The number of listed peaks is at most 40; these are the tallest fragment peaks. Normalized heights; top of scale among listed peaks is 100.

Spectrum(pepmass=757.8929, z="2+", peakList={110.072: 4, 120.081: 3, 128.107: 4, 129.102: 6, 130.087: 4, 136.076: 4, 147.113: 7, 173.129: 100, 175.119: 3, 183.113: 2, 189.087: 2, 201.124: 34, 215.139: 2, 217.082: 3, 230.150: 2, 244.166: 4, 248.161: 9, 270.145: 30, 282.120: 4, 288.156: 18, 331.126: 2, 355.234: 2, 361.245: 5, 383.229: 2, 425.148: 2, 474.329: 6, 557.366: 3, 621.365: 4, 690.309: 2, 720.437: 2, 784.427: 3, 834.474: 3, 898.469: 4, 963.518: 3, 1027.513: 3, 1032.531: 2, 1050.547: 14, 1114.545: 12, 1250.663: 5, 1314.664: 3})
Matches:
- SISISENYM[Oxidation]LLTK, 0.99
Mods: oxidation on M9
Cleavages seen: 11 of 12
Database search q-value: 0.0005
Stretches of unproven order: S1-I2
Assignments: 129.10 = y1-H2O, 130.09 = y1-NH3, 136.08 = Imm-Y, 147.11 = y1, 173.13 = a2, 183.11 = b2-H2O, 189.09 = int SE-CO, 201.12 = b2, 215.14 = int LT, 217.08 = int SE, 230.15 = y2-H2O, 248.16 = y2, 270.15 = b3-H2O, 288.16 = b3, 331.13 = int SEN, 361.25 = y3, 383.23 = b4-H2O, 425.15 = int NYM[Oxidation], 474.33 = y4, 557.37 = y5-CH4SO, 621.37 = y5, 784.43 = y6, 834.47 = y7-CH4SO, 898.47 = y7, 963.52 = y8-CH4SO, 1027.51 = y8, 1050.55 = y9-CH4SO, 1114.55 = y9, 1250.66 = y11-CH4SO, 1314.66 = y11

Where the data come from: Organisms in this study: Spodoptera frugiperda and Trichoplusia ni. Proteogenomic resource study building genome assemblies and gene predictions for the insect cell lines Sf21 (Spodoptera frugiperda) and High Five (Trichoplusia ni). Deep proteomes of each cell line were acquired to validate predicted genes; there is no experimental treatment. Recorded for this sample: strain: Sf21; material: cells; extract: tryptic peptides, high pH reversed-phase prefractionated; method: MaxQuant Andromeda peak list, HCD FTMS. The digestion used trypsin. Where isotope peaks gave a fragment's charge, it was converted to its singly charged m/z.